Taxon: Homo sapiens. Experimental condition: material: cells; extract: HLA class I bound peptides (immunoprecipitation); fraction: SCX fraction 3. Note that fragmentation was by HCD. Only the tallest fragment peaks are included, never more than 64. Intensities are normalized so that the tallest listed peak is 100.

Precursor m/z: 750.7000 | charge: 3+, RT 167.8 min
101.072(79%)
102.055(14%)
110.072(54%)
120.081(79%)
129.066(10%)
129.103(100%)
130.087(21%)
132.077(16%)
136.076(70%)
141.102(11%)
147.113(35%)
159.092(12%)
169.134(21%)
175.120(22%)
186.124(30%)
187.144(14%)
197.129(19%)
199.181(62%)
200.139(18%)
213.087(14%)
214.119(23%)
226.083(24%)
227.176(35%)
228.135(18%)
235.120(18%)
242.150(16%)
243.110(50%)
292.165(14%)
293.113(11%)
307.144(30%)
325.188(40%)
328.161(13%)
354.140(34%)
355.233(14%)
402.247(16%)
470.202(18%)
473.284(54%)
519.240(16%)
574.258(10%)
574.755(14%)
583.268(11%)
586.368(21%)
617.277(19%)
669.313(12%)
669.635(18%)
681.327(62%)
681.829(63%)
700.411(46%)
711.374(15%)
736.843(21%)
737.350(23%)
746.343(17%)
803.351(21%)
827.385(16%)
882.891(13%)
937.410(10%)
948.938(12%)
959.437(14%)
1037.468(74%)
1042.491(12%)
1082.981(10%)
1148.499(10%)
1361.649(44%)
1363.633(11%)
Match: LLQNQYEPVQPHWFYC(cam)K
How sure: confident, 99%
Elemental formula: C106H148N26O27S | Precursor mass error: +2.4 ppm | Backbone bonds with an ion: 11 of 16 | Source protein: SEC23-interacting protein (SEC23IP, Q9Y6Y8) | Location: 261-277 | Taxon: Homo sapiens | Neutral mass: 2249.078 Da | Residues the ladder does not order: N4-Q5, Y6-E7, P8-V9, P11-H12
Assigned peaks:
101.072(79%) = imm Q
102.055(14%) = imm E
110.072(54%) = imm H
120.081(79%) = imm F
129.066(10%) = ?
129.103(100%) = y1-H2O
130.087(21%) = y1-NH3
132.077(16%) = ?
136.076(70%) = imm Y
141.102(11%) = ?
147.113(35%) = y1
159.092(12%) = imm W
169.134(21%) = int PV-CO
175.120(22%) = ?
186.124(30%) = ?
187.144(14%) = ?
197.129(19%) = int PV
199.181(62%) = a2
200.139(18%) = int VQ-CO
213.087(14%) = ?
214.119(23%) = ?
226.083(24%) = ?
227.176(35%) = b2
228.135(18%) = int VQ
235.120(18%) = int PH
242.150(16%) = int LQ
243.110(50%) = int QN
292.165(14%) = ?
293.113(11%) = int YE
307.144(30%) = y2
325.188(40%) = int PVQ
328.161(13%) = ?
354.140(34%) = ?
355.233(14%) = b3
402.247(16%) = ?
470.202(18%) = y3
473.284(54%) = ?
519.240(16%) = y7(2+)
574.258(10%) = ?
574.755(14%) = y8-NH3(2+)
583.268(11%) = y8(2+)
586.368(21%) = ?
617.277(19%) = y4
669.313(12%) = ?
669.635(18%) = ?
681.327(62%) = y10(2+)
681.829(63%) = y10(2+) 13C
700.411(46%) = ?
711.374(15%) = ?
736.843(21%) = y11-H2O(2+)
737.350(23%) = y11-H2O(2+) 13C
746.343(17%) = ?
803.351(21%) = y5
827.385(16%) = y12(2+)
882.891(13%) = y13-NH3(2+)
937.410(10%) = ?
948.938(12%) = ?
959.437(14%) = ?
1037.468(74%) = y7
1042.491(12%) = ?
1082.981(10%) = ?
1148.499(10%) = y8-NH3
1361.649(44%) = y10
1363.633(11%) = ?